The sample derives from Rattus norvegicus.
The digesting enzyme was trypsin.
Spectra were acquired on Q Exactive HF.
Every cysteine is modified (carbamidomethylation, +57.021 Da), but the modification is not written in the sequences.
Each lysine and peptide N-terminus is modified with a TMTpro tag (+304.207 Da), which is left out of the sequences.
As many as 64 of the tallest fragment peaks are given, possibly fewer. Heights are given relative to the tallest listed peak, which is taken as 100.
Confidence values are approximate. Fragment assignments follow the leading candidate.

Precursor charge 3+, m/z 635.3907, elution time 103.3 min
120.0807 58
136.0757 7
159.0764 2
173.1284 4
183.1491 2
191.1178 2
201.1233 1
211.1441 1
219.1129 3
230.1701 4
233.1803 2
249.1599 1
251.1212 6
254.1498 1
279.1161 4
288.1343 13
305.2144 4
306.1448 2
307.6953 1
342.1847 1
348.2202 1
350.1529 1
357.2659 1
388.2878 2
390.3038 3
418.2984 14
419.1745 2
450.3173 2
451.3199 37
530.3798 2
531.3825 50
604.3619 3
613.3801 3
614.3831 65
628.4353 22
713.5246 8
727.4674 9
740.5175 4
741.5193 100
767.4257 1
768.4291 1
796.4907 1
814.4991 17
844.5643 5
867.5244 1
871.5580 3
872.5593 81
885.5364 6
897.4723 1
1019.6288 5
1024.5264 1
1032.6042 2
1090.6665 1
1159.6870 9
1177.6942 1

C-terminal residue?
K, lysine.

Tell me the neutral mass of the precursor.
1903.150 Da, where the mass equals 3 times (m/z − 1.00728).

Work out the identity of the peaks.
451.3199 [y1 +K] | 614.3831 [y2 +Y] | 307.6953 [y2^2+] | 727.4674 [y3 +L] | 814.4991 [y4 +S] | 885.5364 [y5 +A] | 1032.6042 [y6 +F] | 418.2984 [b1 +I] | 531.3825 [b2 +L] | 628.4353 [b3 +P] | 741.5193 [b4 +I] | 872.5593 [b5 +M] | 1019.6288 [b6 +F] | 1090.6665 [b7 +A] | 1177.6942 [b8 +S] | 796.4907 [y4-18] | 867.5244 [y5-18] | 1159.6870 [b8-18] | 390.3038 [a1] | 713.5246 [a4] | 844.5643 [a5] | 159.0764 [AS internal] | 173.1284 [SL-28 internal] | 183.1491 [LP-28 internal] | 191.1178 [FA-28 internal] | 201.1233 [SL internal] | 211.1441 [LP internal] | 219.1129 [FA internal] | 251.1212 [MF-28 internal] | 279.1161 [MF internal] | 288.1343 [FAS-18 internal] | 306.1448 [FAS internal] | 342.1847 [PIM internal] | 350.1529 [MFA internal] | 120.0807 [imm F] | 136.0757 [imm Y] | 305.2144 [whole tag]

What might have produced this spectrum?
ILPIMFASLYK [99%]

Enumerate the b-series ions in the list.
b1, b2, b3, b4, b5, b6, b7 and b8.